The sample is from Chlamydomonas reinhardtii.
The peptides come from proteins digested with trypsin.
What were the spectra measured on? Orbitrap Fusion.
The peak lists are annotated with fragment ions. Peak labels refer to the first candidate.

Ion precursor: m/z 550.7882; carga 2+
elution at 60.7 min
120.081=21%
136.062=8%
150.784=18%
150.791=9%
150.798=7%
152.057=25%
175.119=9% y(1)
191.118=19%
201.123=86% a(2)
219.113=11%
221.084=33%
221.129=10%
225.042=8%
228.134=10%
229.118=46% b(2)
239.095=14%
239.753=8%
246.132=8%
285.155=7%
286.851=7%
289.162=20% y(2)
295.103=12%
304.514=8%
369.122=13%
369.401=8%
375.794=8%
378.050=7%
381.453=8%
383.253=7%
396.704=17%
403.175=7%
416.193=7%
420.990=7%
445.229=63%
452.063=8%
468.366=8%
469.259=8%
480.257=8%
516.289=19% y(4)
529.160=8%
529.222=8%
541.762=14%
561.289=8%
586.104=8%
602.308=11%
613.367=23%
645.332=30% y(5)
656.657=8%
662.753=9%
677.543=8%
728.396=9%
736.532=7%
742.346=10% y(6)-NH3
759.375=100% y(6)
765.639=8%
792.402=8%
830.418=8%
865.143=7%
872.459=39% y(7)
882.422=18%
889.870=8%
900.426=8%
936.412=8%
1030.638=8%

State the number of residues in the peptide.
9 residues long.

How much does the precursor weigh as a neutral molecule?
Computed: 1099.562 Da. Method: (m/z − 1.00728) × 2.

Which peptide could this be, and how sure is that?
DLLNENINR, probability 99%

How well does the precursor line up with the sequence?
The computed m/z is 550.7884; the error is therefore -0.3 ppm.

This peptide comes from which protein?
Uncharacterized protein (CHLRE_06g278125v5, A0A2K3DNX1), residues 634 to 642 (not unique: other genes encoding it, 1).